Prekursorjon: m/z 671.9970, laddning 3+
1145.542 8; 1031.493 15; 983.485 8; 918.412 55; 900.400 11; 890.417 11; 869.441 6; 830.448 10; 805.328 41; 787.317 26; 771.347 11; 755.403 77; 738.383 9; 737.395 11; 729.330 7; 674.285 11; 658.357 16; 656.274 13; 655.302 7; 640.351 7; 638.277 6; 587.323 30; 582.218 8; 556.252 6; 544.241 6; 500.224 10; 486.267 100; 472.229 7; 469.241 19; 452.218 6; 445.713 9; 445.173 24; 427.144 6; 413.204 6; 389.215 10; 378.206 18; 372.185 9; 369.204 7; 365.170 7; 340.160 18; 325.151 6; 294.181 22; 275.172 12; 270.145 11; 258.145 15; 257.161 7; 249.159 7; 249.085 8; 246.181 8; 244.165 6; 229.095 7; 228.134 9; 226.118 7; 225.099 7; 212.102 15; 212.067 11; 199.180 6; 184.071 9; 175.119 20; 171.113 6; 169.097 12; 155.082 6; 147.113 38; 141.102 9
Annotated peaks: 147.11 -> y1 | 275.17 -> y2 | 389.22 -> y3 | 486.27 -> y4 | 587.32 -> y5 | 658.36 -> y6 | 755.40 -> y7 | 378.21 -> y7²⁺ | 869.44 -> y8 | 983.49 -> y9 | 500.22 -> b4 | 674.29 -> b6 | 805.33 -> b7 | 918.41 -> b8 | 1031.49 -> b9 | 1145.54 -> b10 | 257.16 -> y2-H2O | 258.15 -> y2-NH3 | 372.19 -> y3-NH3 | 469.24 -> y4-NH3 | 640.35 -> y6-H2O | 737.40 -> y7-H2O | 738.38 -> y7-NH3 | 369.20 -> y7-H2O²⁺ | 656.27 -> b6-H2O | 787.32 -> b7-H2O | 900.40 -> b8-H2O | 472.23 -> a4 | 890.42 -> a8 | 141.10 -> internal PA-CO | 169.10 -> internal PA | 212.10 -> internal NP | 225.10 -> internal HS | 228.13 -> internal IN | 229.10 -> internal NN | 270.15 -> internal PAT | 340.16 -> internal PNQ
Suggested sequence: FSQHSSMLINNPATPNQK, 99%
PTMs: none; Monoisotopic mass: 2012.9738 Da; Precursor error: -2.3 ppm; Backbone bonds with an ion: 13 of 17; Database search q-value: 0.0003; Taxon: Saccharomyces cerevisiae; Measured neutral mass: 2012.969 Da; Order not shown by the fragments: F1-H4

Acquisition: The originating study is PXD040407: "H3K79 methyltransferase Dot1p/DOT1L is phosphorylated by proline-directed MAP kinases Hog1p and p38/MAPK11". Species of origin: Saccharomyces cerevisiae. Experimental condition: material: purified Dot1p protein (gel band). Proteolysis: trypsin. Source instrument: Q Exactive HF.